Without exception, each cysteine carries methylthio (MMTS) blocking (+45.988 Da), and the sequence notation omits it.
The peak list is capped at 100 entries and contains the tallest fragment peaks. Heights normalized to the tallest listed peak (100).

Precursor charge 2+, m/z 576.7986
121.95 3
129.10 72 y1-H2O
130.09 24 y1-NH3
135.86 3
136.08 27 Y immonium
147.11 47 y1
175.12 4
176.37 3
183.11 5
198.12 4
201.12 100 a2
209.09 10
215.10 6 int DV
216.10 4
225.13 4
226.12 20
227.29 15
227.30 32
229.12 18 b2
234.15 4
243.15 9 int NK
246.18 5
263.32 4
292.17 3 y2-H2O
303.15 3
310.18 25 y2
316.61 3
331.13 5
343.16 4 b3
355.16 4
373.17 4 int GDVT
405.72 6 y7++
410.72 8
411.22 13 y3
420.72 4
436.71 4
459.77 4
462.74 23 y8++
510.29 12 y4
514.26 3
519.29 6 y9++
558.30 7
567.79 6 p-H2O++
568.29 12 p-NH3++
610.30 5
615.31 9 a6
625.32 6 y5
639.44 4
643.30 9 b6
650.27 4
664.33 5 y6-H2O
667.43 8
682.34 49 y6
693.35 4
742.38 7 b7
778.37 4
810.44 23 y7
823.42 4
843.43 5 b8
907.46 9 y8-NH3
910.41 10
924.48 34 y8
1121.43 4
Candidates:
  DINKGDVTYK (0.99)
Formula: C50H81N13O18; Explained intensity: 73%; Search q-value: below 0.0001

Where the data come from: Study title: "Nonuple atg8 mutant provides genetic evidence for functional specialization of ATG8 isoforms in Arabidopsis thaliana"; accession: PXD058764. Species: Arabidopsis thaliana. Sample details: strain: Col-0; material: seedlings, 7-day-old; extract: streptavidin pull-down of biotinylated proteins, on-bead trypsin digest. The proteins were cleaved with trypsin. Tandem mass spectra were obtained on Orbitrap Exploris 480 by means of HCD fragmentation.